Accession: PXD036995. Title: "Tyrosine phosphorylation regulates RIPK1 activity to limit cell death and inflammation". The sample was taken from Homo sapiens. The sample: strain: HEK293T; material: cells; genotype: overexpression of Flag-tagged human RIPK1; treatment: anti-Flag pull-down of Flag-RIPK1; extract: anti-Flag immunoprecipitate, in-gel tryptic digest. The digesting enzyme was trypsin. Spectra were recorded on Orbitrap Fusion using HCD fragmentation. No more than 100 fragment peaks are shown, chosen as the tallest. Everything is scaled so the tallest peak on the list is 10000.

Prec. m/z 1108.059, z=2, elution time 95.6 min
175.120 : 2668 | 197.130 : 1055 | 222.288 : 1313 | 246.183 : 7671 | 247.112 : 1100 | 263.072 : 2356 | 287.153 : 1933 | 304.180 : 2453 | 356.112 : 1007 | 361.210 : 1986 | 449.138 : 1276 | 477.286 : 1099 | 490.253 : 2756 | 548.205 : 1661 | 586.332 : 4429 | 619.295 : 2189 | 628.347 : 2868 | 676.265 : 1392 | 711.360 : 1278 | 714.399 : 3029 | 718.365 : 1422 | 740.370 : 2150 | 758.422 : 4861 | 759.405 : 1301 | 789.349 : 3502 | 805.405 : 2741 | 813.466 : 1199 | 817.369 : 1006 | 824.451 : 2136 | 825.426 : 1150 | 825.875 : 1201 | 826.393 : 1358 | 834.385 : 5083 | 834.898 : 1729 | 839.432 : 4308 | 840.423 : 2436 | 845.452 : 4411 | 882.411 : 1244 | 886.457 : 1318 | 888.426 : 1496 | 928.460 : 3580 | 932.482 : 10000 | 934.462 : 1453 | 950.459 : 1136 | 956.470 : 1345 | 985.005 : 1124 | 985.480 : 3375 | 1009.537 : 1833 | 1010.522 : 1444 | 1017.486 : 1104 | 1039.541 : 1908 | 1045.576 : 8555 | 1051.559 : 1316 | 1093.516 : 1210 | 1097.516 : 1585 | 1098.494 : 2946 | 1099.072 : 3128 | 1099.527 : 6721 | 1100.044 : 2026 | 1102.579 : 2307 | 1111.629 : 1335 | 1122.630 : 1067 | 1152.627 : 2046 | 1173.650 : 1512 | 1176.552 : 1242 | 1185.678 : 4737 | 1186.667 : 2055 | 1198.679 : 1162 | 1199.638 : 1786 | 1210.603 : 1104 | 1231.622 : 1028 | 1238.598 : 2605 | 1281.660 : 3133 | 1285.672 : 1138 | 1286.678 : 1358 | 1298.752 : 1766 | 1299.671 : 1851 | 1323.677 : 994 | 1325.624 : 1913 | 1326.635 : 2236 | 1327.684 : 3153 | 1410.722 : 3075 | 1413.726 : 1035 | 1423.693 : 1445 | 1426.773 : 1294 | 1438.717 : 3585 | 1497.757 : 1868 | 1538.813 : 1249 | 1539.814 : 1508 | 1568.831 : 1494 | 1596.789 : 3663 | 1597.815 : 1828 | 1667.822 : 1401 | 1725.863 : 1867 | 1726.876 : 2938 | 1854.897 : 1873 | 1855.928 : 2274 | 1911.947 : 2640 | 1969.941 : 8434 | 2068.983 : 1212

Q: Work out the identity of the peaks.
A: 246.18 is y(2); 287.15 is b(2)-NH3; 304.18 is b(2); 361.21 is y(3); 490.25 is y(4); 619.30 is y(5); 711.36 is b(5); 718.37 is y(6); 740.37 is b(12)-H2O 2+; 805.41 is y(7); 824.45 is b(6); 825.88 is y(14)-NH3 2+; 956.47 is y(16) 2+; 985.48 is b(16) 2+; 1039.54 is b(8); 1099.07 is parent-H2O 2+; 1099.53 is parent-NH3 2+; 1152.63 is b(9); 1176.55 is y(10); 1281.66 is b(10); 1410.72 is b(11); 1497.76 is b(12); 1596.79 is b(13); 1667.82 is y(14); 1725.86 is b(14); 1726.88 is b(14) 13C; 1854.90 is b(15); 1911.95 is y(16); 1969.94 is b(16); 2068.98 is b(17)

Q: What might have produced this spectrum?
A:
* FRPFYLSQLEESVEEDVK [very high]

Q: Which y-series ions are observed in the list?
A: y2, y3, y4, y5, y6, y7, y10, y14 and y16.